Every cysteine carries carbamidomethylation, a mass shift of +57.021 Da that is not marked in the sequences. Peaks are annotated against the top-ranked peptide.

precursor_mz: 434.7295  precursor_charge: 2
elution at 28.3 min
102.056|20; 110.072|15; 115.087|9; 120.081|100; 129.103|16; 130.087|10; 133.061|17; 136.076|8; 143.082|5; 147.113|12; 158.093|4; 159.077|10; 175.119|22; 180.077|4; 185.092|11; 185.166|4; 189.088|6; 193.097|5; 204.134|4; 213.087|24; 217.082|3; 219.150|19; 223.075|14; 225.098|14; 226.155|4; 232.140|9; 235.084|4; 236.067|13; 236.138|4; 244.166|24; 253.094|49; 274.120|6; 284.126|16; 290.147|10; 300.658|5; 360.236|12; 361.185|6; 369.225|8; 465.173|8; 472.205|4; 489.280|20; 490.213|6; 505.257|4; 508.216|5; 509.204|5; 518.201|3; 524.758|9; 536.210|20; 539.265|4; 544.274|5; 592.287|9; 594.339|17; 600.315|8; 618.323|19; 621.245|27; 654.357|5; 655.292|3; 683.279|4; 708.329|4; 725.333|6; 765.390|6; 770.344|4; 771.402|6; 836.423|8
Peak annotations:
147.113: y1
244.166: y2
771.402: y8
213.087: b2
284.126: b3
129.103: y1-H2O
130.087: y1-NH3
226.155: y2-H2O
508.216: b6-H2O
509.204: b6-NH3
185.092: a2
Sequence: PDANGAVPK (firm)
PTMs: none
Formula: C37H61N11O13
Theoretical neutral mass: 867.4450 Da
Mass error: -0.7 ppm
Residues the ladder does not order: N4-V7

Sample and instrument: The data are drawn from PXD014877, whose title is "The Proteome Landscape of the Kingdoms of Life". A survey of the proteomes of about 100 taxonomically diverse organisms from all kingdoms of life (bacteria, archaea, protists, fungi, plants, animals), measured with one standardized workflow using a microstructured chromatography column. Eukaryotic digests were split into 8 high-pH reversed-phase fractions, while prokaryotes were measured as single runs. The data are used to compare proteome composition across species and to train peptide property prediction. Conditions of this sample: organism: Gallus gallus; fraction: high-pH fraction 7. The protein sample was treated with trypsin for digestion. Recorded with HCD fragmentation (instrument: Q Exactive).